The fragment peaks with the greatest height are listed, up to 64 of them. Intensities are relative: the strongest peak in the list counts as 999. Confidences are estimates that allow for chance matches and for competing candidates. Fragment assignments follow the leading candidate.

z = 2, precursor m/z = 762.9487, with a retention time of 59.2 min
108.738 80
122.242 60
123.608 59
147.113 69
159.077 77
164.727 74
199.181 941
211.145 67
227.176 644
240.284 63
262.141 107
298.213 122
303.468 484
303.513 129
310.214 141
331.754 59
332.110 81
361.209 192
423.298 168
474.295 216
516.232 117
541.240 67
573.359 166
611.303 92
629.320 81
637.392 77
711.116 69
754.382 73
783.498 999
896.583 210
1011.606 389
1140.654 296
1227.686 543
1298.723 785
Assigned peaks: y1 +K at 147.11, y2 +D at 262.14, y3 +V at 361.21, y4 +I at 474.30, y5 +V at 573.36, y7 +PI at 783.50, y8 +L at 896.58, y9 +D at 1011.61, y10 +E at 1140.65, y11 +S at 1227.69, y12 +A at 1298.72, b2 +LL at 227.18, b3 +A at 298.21, b6 +SED at 629.32, b6-H2O at 611.30, a2 at 199.18, int AS at 159.08, int LP at 211.15, int PIV at 310.21, int SED at 332.11, int LPIV at 423.30, int PIVIVD at 637.39
Peptide matches:
  LLASEDLPIVIVDK (confidence 99%)
Mods: none
Molecular formula: C70H121N15O22
Calculated monoisotopic mass: 1523.8811 Da
Share of listed intensity explained: 83%
Cleavages seen: 11 of 13
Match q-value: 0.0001
Protein: IP09589p (Dmel\CG14695, Q9VGV0)
Location: 195-208
Species: Drosophila melanogaster
Precursor neutral mass: 1523.883 Da

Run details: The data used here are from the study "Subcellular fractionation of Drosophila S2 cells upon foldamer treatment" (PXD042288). Sample source (organism): Drosophila melanogaster. Recorded for this sample: material: cultured cells; medium: Schneider's Drosophila medium; time: 48 h. The proteins were cleaved with trypsin. Run on Q Exactive HF, fragmented with HCD.